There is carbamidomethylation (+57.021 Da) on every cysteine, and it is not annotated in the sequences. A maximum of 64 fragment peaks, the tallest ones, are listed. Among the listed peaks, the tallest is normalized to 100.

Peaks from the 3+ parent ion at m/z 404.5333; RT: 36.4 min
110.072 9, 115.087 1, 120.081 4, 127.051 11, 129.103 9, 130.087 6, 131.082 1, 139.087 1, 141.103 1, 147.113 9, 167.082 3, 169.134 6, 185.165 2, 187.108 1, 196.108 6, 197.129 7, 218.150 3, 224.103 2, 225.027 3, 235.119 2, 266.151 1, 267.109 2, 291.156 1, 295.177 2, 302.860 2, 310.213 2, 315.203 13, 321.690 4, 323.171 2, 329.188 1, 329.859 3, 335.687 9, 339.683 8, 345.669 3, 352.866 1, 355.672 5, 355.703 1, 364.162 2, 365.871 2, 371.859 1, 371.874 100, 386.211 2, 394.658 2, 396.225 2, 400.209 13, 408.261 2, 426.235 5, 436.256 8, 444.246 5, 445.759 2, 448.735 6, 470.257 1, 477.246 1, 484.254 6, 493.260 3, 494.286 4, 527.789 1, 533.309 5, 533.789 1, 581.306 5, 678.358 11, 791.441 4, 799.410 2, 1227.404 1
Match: GS(ph)PVLPHEPAK, probability 99%
Calculated mass: 1210.5747 Da
Matched intensity: 83%
Source protein: TRAF2 and NCK-interacting protein kinase (TNIK, Q9UKE5)
Location: 768-778
Neutral mass: 1210.578 Da
Order taken from the database: G1-S2
Fragment ions:
110.072 9 = Imm-H, 115.087 1 = ?, 120.081 4 = ?, 127.051 11 = b2-H3PO4, 129.103 9 = y1-H2O, 130.087 6 = y1-NH3, 131.082 1 = ?, 139.087 1 = ?, 141.103 1 = ?, 147.113 9 = y1, 167.082 3 = ?, 169.134 6 = int. PV-CO, 185.165 2 = ?, 187.108 1 = ?, 196.108 6 = ?, 197.129 7 = int. PV, 218.150 3 = y2, 224.103 2 = b3-H3PO4, 225.027 3 = b2, 235.119 2 = int. PH, 266.151 1 = ?, 267.109 2 = int. HE, 291.156 1 = y5 2+, 295.177 2 = ?, 302.860 2 = ?, 310.213 2 = int. PVL, 315.203 13 = y3, 321.690 4 = ?, 323.171 2 = b4-H3PO4, 329.188 1 = ?, 329.859 3 = y9 3+, 335.687 9 = b7-H3PO4 2+, 339.683 8 = y6 2+, 345.669 3 = ?, 352.866 1 = ?, 355.672 5 = ?, 355.703 1 = ?, 364.162 2 = int. PHE, 365.871 2 = ?, 371.859 1 = ?, 371.874 100 = p-H3PO4 3+, 386.211 2 = ?, 394.658 2 = ?, 396.225 2 = y7 2+, 400.209 13 = b8-H3PO4 2+, 408.261 2 = ?, 426.235 5 = y4-H2O, 436.256 8 = b5-H3PO4, 444.246 5 = y4, 445.759 2 = y8 2+, 448.735 6 = b9-H3PO4 2+, 470.257 1 = ?, 477.246 1 = int. LPHE, 484.254 6 = b10-H3PO4 2+, 493.260 3 = ?, 494.286 4 = y9 2+, 527.789 1 = ?, 533.309 5 = b6-H3PO4, 533.789 1 = ?, 581.306 5 = y5, 678.358 11 = y6, 791.441 4 = y7, 799.410 2 = b8-H3PO4, 1227.404 1 = ?

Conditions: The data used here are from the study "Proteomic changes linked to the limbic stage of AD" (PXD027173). The sample was taken from Homo sapiens. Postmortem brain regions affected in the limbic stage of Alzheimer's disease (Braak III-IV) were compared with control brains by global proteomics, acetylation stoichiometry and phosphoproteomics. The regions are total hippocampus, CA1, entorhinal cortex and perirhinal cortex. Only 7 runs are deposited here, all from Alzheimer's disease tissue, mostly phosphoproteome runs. Sample details: material: brain tissue, entorhinal cortex; clinical group: Alzheimer's disease (Braak stage III-IV); extract: Fe(III)-IMAC phosphopeptide enrichment. Digestion of the proteins employed trypsin. The instrument in this experiment was Q Exactive HF; ions were fragmented by HCD.